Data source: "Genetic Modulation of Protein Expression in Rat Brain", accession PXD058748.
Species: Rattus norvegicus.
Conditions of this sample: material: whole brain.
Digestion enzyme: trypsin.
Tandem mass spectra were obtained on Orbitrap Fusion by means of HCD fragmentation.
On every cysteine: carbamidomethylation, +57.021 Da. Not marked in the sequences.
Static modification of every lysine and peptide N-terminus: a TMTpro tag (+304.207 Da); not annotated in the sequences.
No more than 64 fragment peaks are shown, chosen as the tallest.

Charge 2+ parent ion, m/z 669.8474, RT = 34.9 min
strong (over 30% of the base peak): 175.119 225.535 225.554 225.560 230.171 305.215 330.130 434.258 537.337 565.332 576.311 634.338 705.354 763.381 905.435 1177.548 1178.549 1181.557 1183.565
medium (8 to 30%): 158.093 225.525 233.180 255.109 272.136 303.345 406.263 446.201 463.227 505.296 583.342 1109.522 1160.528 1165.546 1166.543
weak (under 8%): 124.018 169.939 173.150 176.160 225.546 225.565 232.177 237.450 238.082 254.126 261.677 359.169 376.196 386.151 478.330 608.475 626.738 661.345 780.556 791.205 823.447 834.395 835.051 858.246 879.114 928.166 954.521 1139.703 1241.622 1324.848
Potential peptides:
1. EAEEISSNR 99%
Modifications: only the fixed ones | Chemical formula: C48[13C]7H92N14[15N]2O22 | Matched intensity: 41% | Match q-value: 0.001
Fragment annotation: 175.119 is y1 | 376.196 is y3 | 463.227 is y4 | 576.311 is y5 | 705.354 is y6 | 834.395 is y7 | 905.435 is y8 | 434.258 is b1 | 505.296 is b2 | 634.338 is b3 | 763.381 is b4 | 158.093 is y1-17 | 272.136 is y2-17 | 359.169 is y3-17 | 446.201 is y4-17 | 406.263 is a1 | 330.130 is int AEE | 305.215 is tag ion